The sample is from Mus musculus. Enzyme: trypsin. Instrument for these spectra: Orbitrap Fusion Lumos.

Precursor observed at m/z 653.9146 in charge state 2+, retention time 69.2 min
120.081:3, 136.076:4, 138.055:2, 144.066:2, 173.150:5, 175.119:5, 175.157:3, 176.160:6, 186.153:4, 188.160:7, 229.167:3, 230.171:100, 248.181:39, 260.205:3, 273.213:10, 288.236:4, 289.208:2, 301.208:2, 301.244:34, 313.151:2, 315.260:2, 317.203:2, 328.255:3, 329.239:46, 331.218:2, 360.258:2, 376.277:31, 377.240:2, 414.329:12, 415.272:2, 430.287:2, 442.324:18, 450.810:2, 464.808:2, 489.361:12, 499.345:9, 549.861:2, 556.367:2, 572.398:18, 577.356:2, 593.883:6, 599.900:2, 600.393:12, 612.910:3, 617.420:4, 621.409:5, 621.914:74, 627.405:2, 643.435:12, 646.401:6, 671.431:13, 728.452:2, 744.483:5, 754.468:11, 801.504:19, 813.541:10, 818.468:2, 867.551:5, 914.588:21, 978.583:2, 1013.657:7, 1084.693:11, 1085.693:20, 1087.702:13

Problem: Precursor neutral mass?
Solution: 1305.815 Da, i.e. (m/z − 1.00728) × 2.

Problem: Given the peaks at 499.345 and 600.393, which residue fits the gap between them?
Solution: The spacing comes out at 101.048. That corresponds to threonine (T), residue mass 101.048.

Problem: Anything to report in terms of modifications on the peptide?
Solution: Yes. Mods: a TMT 6/10/11-plex tag on the N-terminus, oxidation on M6 and a TMT 6/10/11-plex tag on K8.

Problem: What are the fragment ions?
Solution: intact tag at 230.171; a1 at 301.244; b1 at 329.239; y1 at 376.277; a2 at 414.329; b2 at 442.324; y2 at 489.361; b3 at 499.345; a4 at 572.398; b4 at 600.393; prec-CH4SO^2+ at 621.914; a5 at 643.435; b5 at 671.431; y5-CH4SO at 744.483; b6-CH4SO at 754.468; y6-CH4SO at 801.504; b6 at 818.468; b7-CH4SO at 867.551; y7-CH4SO at 914.588; y7 at 978.583

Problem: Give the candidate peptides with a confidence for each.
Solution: (tmt)-VIGTAM(ox)IK(tmt)
Certainty: near certain, 99%
Close rivals: none found

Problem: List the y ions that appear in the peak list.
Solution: y1, y2 and y7.